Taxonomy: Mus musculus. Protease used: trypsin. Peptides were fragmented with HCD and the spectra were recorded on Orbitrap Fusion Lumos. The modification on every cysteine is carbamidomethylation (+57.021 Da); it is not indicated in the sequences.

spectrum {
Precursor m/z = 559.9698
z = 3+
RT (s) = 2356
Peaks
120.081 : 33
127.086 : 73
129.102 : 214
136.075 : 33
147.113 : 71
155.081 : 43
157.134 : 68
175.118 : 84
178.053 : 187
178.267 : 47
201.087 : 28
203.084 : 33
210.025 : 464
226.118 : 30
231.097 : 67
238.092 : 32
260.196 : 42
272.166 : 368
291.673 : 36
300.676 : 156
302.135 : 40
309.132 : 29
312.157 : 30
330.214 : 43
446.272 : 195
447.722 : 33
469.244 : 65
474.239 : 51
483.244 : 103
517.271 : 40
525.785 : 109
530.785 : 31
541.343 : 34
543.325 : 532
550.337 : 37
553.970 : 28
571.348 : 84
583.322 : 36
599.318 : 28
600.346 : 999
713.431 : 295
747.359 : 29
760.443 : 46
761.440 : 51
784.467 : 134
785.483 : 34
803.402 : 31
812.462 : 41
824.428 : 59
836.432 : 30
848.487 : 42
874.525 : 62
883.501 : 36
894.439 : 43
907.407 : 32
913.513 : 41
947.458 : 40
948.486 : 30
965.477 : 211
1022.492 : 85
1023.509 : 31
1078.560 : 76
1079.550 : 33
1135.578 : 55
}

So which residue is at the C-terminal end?
R, arginine.

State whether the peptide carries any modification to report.
No, there is none to report.

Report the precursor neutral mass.
It comes to 1676.888 Da, via (m/z − 1.00728) × 3.

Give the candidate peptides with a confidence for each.
1. KFKEMTEALGPGTIR 99%

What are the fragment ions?
120.081 [imm. F], 127.086 [int. GP-CO], 155.081 [int. GP], 175.118 [y1], 201.087 [int. EA], 231.097 [int. TE], 272.166 [y5(2+)], 291.673 [y6-H2O(2+)], 300.676 [y6(2+)], 302.135 [int. TEA], 446.272 [y4], 447.722 [b7(2+)], 474.239 [b8-H2O(2+)], 483.244 [b8(2+)], 517.271 [y14(3+)], 530.785 [b9-H2O(2+)], 543.325 [y5], 553.970 [precursor-H2O(3+)], 583.322 [y6-NH3], 600.346 [y6], 713.431 [y7], 784.467 [y8], 894.439 [b7], 913.513 [y9], 947.458 [b8-H2O], 965.477 [b8], 1078.560 [b9], 1135.578 [b10]